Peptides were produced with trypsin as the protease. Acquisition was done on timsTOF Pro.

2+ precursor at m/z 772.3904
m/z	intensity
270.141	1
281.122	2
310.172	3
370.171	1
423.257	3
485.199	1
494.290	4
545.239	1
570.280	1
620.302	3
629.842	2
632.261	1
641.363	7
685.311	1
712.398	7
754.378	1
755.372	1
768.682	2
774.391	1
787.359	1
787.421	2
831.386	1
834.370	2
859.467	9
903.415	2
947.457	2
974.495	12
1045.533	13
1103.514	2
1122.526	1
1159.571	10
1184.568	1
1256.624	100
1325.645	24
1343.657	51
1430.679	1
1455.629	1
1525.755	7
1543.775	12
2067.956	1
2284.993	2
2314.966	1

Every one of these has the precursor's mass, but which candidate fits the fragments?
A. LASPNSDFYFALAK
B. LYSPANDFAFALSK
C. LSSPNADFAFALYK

C (LSSPNADFAFALYK). For the b and y ions, the match counts are 6 for A, 1 for B and 15 for C.

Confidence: 99%
Marked peaks:
m/z 270.14: b3-H2O
m/z 310.17: y2
m/z 370.17: int. SPNA
m/z 423.26: y3
m/z 494.29: y4
m/z 570.28: b6
m/z 620.30: y11-NH3²⁺
m/z 641.36: y5
m/z 685.31: b7
m/z 712.40: y6
m/z 859.47: y7
m/z 903.42: b9
m/z 974.50: y8
m/z 1045.53: y9
m/z 1103.51: b11-H2O
m/z 1159.57: y10
m/z 1256.62: y11
m/z 1325.65: y12-H2O
m/z 1343.66: y12
m/z 1430.68: y13
m/z 1543.78: precursor